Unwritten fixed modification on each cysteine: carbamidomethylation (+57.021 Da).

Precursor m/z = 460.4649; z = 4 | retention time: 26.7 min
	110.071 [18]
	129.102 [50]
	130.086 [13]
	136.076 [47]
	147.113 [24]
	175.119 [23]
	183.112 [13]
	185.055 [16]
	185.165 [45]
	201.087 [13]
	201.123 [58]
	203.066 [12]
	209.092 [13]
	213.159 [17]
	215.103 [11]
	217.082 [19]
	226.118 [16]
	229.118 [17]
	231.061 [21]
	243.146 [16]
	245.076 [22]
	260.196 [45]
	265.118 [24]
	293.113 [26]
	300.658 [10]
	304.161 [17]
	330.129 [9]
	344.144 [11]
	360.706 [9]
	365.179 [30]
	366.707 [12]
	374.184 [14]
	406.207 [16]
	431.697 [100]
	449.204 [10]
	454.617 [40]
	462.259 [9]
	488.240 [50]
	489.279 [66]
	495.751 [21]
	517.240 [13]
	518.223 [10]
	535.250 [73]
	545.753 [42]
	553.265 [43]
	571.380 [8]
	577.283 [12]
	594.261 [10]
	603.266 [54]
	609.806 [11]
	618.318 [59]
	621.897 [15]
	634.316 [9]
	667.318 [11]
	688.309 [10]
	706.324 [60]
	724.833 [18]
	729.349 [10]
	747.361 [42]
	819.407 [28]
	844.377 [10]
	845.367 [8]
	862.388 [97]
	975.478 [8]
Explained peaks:
175.119 y1 +R
304.161 y2 +E
489.279 y4 +GK
618.318 y5 +E
747.361 y6 +E
374.184 y6^2
862.388 y7 +D
431.697 y7^2
975.478 y8 +I
488.240 y8^2
545.753 y9^2 +D
603.266 y10^2 +D
243.146 b2 +NK
406.207 b3 +Y
535.250 b4 +E
634.316 b5 +V
300.658 y5-H2O^2
729.349 y6-H2O
365.179 y6-H2O^2
844.377 y7-H2O
845.367 y7-NH3
594.261 y10-H2O^2
226.118 b2-NH3
517.240 b4-H2O
518.223 b4-NH3
201.123 int EV-CO
203.066 int DD-CO
215.103 int VD
217.082 int DE-CO
229.118 int EV
231.061 int DD
245.076 int DE
265.118 int YE-CO
293.113 int YE
330.129 int VDD
344.144 int EVD
136.076 imm Y
Assignment: NKYEVDDIDEEGKER (99%)
Mods: none; Formula: C76H119N21O32; Matched intensity: 65%; Bonds covered: 12 of 14; Protein's organism: Homo sapiens; Stretches of unproven order: N1-K2, G12-K13

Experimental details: The sample analysed here came from Homo sapiens. The method of fragmentation was HCD.